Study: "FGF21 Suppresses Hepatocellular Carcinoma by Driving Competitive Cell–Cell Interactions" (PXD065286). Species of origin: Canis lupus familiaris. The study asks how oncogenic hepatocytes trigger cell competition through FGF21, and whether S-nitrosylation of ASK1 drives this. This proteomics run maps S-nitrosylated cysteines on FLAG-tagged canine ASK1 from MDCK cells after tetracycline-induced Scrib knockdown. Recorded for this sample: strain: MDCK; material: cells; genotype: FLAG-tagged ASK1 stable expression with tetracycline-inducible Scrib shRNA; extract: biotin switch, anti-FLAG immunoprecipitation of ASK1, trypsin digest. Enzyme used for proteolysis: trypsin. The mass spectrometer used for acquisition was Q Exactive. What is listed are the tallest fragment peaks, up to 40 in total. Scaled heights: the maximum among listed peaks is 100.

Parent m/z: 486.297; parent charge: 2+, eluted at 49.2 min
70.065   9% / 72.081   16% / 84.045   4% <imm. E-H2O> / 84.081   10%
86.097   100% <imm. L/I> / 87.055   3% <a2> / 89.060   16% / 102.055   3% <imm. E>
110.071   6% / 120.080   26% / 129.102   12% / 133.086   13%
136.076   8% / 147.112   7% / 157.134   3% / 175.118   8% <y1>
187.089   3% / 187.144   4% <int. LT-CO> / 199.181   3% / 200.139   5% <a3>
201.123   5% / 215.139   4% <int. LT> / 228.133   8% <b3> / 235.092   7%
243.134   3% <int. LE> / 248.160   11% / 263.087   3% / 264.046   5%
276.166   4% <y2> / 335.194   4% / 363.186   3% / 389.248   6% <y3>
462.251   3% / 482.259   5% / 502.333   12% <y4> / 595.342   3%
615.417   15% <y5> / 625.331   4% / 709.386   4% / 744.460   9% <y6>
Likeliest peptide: GGLELILTR
Probability correct: 99%
Mods: none
Matched intensity: 50%
Bonds covered: 6 of 8
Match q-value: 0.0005
Order not fixed by the main ion series: G1-L3